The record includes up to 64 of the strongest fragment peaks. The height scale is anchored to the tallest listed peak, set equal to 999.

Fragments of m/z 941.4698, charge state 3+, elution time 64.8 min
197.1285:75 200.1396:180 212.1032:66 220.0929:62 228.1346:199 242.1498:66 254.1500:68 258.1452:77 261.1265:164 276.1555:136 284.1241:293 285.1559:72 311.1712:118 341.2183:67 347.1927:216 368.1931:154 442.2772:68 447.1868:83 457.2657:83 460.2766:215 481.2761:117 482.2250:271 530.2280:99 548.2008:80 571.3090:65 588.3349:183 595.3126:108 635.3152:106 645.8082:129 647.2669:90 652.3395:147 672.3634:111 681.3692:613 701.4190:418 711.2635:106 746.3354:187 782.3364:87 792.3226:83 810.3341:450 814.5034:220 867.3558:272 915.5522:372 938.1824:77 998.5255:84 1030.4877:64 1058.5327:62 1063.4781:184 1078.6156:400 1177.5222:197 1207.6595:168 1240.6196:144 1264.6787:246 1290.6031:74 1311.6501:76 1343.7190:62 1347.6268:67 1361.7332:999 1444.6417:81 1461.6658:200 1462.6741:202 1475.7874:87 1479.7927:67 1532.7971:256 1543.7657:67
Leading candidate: LM[Oxidation]N[Deamidated]GDYVGPVNLGNPGEYTILQLAEK
Probability: 95%
Also possible: none
PTMs: oxidation on M2 and deamidation on N3 | Elemental formula: C125H196N30O42S | Precursor mass error: +1.1 ppm | Share of listed intensity explained: 84% | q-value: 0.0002 | Source protein: UDP-glucuronate decarboxylase (rfbB, P74036) | Residues: 243-268 | Organism: Synechocystis sp. | Precursor neutral mass: 2821.388 Da | Order not shown by the fragments: L1-M2, N3-D5, P9-V10, E25-K26
Peak labels:
b2-CH4SO: 197.1285
NL-CO internal: 200.1396
NP internal: 212.1032
NL internal: 228.1346
LQ internal: 242.1498
VGP internal: 254.1500
y2-H2O: 258.1452
b2: 261.1265
y2: 276.1555
PGE internal: 284.1241
NLG internal: 285.1559
PVN internal: 311.1712
y3: 347.1927
GPVN internal: 368.1931
PGEY internal: 447.1868
y4: 460.2766
PVNLG internal: 481.2761
b5: 548.2008
y5-NH3: 571.3090
y5: 588.3349
b6-CH4SO: 647.2669
y12-H2O²⁺: 672.3634
y12²⁺: 681.3692
y6: 701.4190
b6: 711.2635
b7-CH4SO: 746.3354
a7: 782.3364
b7-H2O: 792.3226
b7: 810.3341
y7: 814.5034
b8: 867.3558
y8: 915.5522
y19-NH3²⁺: 998.5255
b10: 1063.4781
y9: 1078.6156
b11: 1177.5222
y10: 1207.6595
y11: 1264.6787
b12: 1290.6031
y12-H2O: 1343.7190
b13: 1347.6268
y12: 1361.7332
b14-NH3: 1444.6417
b14: 1461.6658
b14 M+1: 1462.6741
y13: 1475.7874
y14: 1532.7971

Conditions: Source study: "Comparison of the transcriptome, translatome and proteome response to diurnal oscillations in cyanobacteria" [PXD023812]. Organism(s): Synechocystis sp. PCC 6803 substr. GT-I. Cleavage enzyme: trypsin. These are HCD spectra acquired on Q Exactive HF.